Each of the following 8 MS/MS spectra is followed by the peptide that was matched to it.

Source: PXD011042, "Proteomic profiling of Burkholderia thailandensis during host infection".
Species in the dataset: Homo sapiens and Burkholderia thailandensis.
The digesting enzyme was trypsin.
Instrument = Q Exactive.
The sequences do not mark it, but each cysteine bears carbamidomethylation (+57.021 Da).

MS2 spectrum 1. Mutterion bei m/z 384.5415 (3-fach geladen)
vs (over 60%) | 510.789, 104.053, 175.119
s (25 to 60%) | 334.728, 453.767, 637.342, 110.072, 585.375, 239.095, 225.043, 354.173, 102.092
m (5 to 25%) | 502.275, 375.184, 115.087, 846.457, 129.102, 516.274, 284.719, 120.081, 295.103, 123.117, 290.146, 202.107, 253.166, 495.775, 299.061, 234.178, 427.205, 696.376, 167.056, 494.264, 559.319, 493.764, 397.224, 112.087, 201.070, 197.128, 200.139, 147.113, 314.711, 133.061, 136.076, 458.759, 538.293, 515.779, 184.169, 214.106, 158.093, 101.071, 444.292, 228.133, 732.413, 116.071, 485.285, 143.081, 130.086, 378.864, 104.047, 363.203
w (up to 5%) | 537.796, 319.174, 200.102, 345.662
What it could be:
- MNLRPLHDR (prob. 99%)
Modified residues: none; Formula: C48H82N18O13S; Error: -0.2 ppm; Neutral mass: 1150.603 Da
Fragment assignments:
- 510.789: y8 2+
- 104.053: immonium M
- 175.119: y1
- 453.767: y7 2+
- 637.342: y5
- 110.072: immonium H
- 502.275: y8-NH3 2+
- 290.146: y2
- 427.205: y3
- 397.224: y6 2+
- 112.087: immonium R-NH3
- 200.139: NL-CO internal
- 214.106: y3 2+
- 158.093: y1-NH3
- 228.133: NL internal
- 378.864: precursor-NH3 3+
- 319.174: y5 2+

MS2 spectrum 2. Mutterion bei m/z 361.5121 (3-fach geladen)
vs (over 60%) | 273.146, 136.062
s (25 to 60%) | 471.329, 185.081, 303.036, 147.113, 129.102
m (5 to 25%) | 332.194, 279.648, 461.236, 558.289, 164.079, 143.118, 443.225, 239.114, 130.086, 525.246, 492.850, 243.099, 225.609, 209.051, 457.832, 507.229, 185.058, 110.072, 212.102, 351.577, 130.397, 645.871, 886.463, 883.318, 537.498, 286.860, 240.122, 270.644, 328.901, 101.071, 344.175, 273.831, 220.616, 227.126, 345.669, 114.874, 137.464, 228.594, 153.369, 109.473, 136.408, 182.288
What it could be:
- THQTGPEGQK (prob. 98%)
Modified residues: none; Formula: C44H71N15O17; Error: -0.7 ppm; Neutral mass: 1081.514 Da
Fragment assignments:
- 147.113: y1
- 129.102: y1-H2O
- 332.194: y3
- 279.648: y5 2+
- 461.236: y4
- 558.289: y5
- 443.225: y4-H2O
- 239.114: b2
- 130.086: y1-NH3
- 525.246: b5
- 225.609: b4-H2O 2+
- 507.229: b5-H2O
- 110.072: immonium H
- 270.644: y5-H2O 2+
- 101.071: immonium Q

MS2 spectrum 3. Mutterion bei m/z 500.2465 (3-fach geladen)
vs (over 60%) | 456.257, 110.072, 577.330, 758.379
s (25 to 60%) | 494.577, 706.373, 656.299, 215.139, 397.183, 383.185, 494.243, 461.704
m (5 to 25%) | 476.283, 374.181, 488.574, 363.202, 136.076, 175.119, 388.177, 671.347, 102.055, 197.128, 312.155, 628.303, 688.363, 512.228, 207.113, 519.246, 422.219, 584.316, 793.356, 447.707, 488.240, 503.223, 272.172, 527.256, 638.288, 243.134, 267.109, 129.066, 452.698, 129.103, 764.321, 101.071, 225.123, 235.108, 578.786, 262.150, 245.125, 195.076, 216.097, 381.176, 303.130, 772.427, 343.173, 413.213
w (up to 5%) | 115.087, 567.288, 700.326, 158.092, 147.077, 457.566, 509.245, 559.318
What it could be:
- EGRPSEHETLTSR (prob. 99%)
Modified residues: none; Formula: C60H99N21O24; Error: +0.3 ppm; Neutral mass: 1497.718 Da
Fragment assignments:
- 110.072: immonium H
- 577.330: y5
- 494.577: precursor-H2O 3+ isotope
- 706.373: y6
- 656.299: b6
- 215.139: TL internal
- 397.183: b7 2+
- 494.243: precursor-H2O 3+
- 461.704: b8 2+
- 476.283: y4
- 363.202: y3
- 175.119: y1
- 388.177: b7-H2O 2+
- 102.055: a1
- 197.128: TL-H2O internal
- 628.303: a6
- 688.363: y6-H2O
- 512.228: b9 2+
- 422.219: y7 2+
- 793.356: b7
- 503.223: b9-H2O 2+
- 527.256: b5
- 638.288: b6-H2O
- 267.109: EH internal
- 452.698: b8-H2O 2+
- 578.786: y10 2+
- 262.150: y2
- 245.125: y2-NH3
- 343.173: b3
- 413.213: y7-H2O 2+
- 158.092: y1-NH3
- 509.245: b5-H2O
- 559.318: y5-H2O

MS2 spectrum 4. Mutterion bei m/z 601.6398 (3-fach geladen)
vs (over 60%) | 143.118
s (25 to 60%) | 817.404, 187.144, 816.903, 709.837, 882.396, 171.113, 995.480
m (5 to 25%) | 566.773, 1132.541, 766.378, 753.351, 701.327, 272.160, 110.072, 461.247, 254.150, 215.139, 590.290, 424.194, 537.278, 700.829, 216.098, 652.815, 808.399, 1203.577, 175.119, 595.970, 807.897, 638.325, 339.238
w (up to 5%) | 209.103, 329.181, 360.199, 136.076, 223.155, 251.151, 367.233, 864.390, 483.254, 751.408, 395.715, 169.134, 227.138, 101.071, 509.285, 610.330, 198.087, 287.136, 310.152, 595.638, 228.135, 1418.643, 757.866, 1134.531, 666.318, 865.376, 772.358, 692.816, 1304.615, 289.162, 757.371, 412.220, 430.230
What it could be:
- GITINTAHIEYETANR (prob. 99%)
Modified residues: none; Formula: C77H123N23O27; Error: +0.9 ppm; Neutral mass: 1801.898 Da
Fragment assignments:
- 143.118: a2
- 817.404: y14 2+ isotope
- 187.144: IT-CO internal
- 816.903: y14 2+
- 709.837: y12 2+
- 882.396: y7
- 171.113: b2
- 995.480: y8
- 566.773: y9 2+
- 1132.541: y9
- 766.378: y13 2+
- 753.351: y6
- 701.327: y12-NH3 2+
- 272.160: b3
- 110.072: immonium H
- 461.247: y4
- 254.150: b3-H2O
- 215.139: IT internal
- 590.290: y5
- 424.194: NTAH internal
- 700.829: y12-H2O 2+
- 216.098: NT internal
- 652.815: y11 2+
- 808.399: y14-H2O 2+ isotope
- 1203.577: y10
- 175.119: y1
- 595.970: precursor-NH3 3+
- 807.897: y14-H2O 2+
- 209.103: AH internal
- 329.181: TIN internal
- 360.199: y3
- 136.076: immonium Y
- 223.155: HI-CO internal
- 251.151: HI internal
- 367.233: b4-H2O
- 864.390: y7-H2O
- 395.715: b8-H2O 2+
- 198.087: NT-H2O internal
- 287.136: y5-NH3 2+
- 310.152: TAH internal
- 595.638: precursor-H2O 3+
- 228.135: IN internal
- 757.866: y13-H2O 2+ isotope
- 865.376: y7-NH3
- 1304.615: y11
- 289.162: y2
- 757.371: y13-H2O 2+
- 430.230: TINT internal

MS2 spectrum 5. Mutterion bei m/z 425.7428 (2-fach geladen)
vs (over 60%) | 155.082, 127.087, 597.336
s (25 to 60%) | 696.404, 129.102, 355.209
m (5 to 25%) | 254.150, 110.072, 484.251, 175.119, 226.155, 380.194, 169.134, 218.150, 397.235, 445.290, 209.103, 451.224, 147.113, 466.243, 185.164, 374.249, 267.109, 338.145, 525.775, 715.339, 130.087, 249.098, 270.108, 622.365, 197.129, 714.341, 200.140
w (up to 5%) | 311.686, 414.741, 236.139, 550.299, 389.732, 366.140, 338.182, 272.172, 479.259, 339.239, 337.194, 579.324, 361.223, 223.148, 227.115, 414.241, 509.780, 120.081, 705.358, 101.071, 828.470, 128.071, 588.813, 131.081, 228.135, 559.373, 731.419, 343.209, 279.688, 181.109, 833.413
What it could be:
- GPVLEHAK (prob. 99%)
Modified residues: none; Formula: C38H63N11O11; Error: +0.2 ppm; Neutral mass: 849.471 Da
Fragment assignments:
- 155.082: b2
- 127.087: a2
- 597.336: y5
- 696.404: y6
- 129.102: y1-H2O
- 355.209: y3
- 254.150: b3
- 110.072: immonium H
- 484.251: y4
- 226.155: a3
- 380.194: LEH internal
- 169.134: PV-CO internal
- 218.150: y2
- 397.235: y7 2+
- 209.103: HA internal
- 147.113: y1
- 466.243: y4-H2O
- 267.109: EH internal
- 338.145: EHA internal
- 130.087: y1-NH3
- 249.098: EH-H2O internal
- 197.129: PV internal
- 200.140: y2-H2O
- 236.139: b3-H2O
- 338.182: y3-NH3
- 479.259: VLEH internal
- 579.324: y5-H2O
- 181.109: HA-CO internal

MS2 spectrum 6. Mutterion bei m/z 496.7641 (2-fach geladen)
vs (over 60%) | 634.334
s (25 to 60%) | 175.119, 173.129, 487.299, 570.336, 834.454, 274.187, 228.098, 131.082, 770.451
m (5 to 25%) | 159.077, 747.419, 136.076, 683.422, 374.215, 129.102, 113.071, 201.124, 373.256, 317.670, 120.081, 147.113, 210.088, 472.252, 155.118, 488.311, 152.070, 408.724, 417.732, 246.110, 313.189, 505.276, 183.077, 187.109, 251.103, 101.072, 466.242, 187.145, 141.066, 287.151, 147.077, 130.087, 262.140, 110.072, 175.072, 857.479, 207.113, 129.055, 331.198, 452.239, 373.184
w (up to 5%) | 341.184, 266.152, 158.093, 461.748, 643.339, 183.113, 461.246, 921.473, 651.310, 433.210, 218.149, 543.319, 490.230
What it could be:
- ASSIM[+15.9949]NVVR (prob. 99%)
Modified residues: oxidation on M5; Formula: C40H73N13O14S; Error: +1.6 ppm; Neutral mass: 991.514 Da
Fragment assignments:
- 634.334: y5
- 175.119: y1
- 173.129: SI-CO internal
- 487.299: y4
- 570.336: y5-CH4SO
- 834.454: y7
- 274.187: y2
- 228.098: b3-H2O
- 131.082: a2
- 770.451: y7-CH4SO
- 159.077: b2
- 747.419: y6
- 683.422: y6-CH4SO
- 374.215: y6 2+
- 201.124: SI internal
- 373.256: y3
- 317.670: y5 2+
- 408.724: y7-H2O 2+
- 417.732: y7 2+
- 246.110: b3
- 313.189: NVV internal
- 141.066: b2-H2O
- 147.077: SS-CO internal
- 175.072: SS internal
- 857.479: y8-CH4SO
- 452.239: y8-H2O 2+
- 341.184: b4-H2O
- 158.093: y1-NH3
- 461.748: y8 2+ isotope
- 183.113: SI-H2O internal
- 461.246: y8 2+
- 921.473: y8

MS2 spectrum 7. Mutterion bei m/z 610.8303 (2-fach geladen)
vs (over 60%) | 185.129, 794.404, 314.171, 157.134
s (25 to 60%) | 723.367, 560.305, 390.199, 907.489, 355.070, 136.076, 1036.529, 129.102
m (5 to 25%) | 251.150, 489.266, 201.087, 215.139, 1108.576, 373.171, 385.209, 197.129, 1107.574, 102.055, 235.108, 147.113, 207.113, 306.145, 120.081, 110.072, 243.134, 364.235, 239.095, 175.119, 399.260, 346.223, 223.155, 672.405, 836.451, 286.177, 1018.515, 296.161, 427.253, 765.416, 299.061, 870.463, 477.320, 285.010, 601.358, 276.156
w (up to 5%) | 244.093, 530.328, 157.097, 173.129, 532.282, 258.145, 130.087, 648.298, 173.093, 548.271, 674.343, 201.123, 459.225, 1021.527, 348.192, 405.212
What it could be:
- LAEIAYAVNEK (prob. 99%)
Modified residues: none; Formula: C55H89N13O18; Error: +1.0 ppm; Neutral mass: 1219.646 Da
Fragment assignments:
- 185.129: b2
- 794.404: y7
- 314.171: b3
- 157.134: a2
- 723.367: y6
- 560.305: y5
- 390.199: y3
- 907.489: y8
- 136.076: immonium Y
- 1036.529: y9
- 129.102: y1-H2O
- 489.266: y4
- 201.087: AE internal
- 215.139: EI-CO internal
- 1108.576: y10 isotope
- 373.171: y3-NH3
- 385.209: AEIA internal
- 1107.574: y10
- 102.055: immonium E
- 235.108: AY internal
- 147.113: y1
- 207.113: AY-CO internal
- 306.145: AYA internal
- 243.134: EI internal
- 399.260: a4
- 286.177: a3
- 1018.515: y9-H2O
- 296.161: b3-H2O
- 427.253: b4
- 276.156: y2
- 244.093: NE internal
- 258.145: y2-H2O
- 130.087: y1-NH3
- 173.093: AE-CO internal
- 348.192: IAY internal
- 405.212: AYAV internal

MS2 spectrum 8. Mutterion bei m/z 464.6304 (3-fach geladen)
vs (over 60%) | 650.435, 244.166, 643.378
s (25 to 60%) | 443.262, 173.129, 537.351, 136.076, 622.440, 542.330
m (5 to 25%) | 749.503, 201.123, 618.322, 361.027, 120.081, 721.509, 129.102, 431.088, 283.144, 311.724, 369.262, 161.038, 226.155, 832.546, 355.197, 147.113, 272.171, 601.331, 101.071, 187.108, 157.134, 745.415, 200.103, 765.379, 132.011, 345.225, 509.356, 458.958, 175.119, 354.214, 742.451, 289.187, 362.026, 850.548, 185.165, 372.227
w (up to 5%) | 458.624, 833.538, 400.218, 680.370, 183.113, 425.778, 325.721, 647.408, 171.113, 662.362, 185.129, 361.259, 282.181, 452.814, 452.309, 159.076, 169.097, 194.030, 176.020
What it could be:
- VLRPALVTVAQPK (prob. 99%)
Modified residues: none; Formula: C64H114N18O16; Error: +2.4 ppm; Neutral mass: 1390.869 Da
Fragment assignments:
- 650.435: b6
- 244.166: y2
- 643.378: y6
- 443.262: y4
- 173.129: VT-CO internal
- 537.351: b5
- 622.440: a6
- 542.330: y5
- 749.503: b7
- 201.123: VT internal
- 721.509: a7
- 129.102: y1-H2O
- 369.262: b3
- 226.155: y2-H2O
- 832.546: b8-H2O
- 355.197: y3-NH3
- 147.113: y1
- 101.071: immonium Q
- 157.134: AL-CO internal
- 200.103: AQ internal
- 509.356: a5
- 458.958: precursor-NH3 3+
- 354.214: y3-H2O
- 742.451: y7
- 850.548: b8
- 185.165: a2
- 372.227: y3
- 458.624: precursor-H2O 3+
- 400.218: TVAQ internal
- 183.113: VT-H2O internal
- 425.778: b8 2+
- 325.721: b6 2+
- 171.113: VA internal
- 185.129: AL internal
- 282.181: PAL internal
- 169.097: PA internal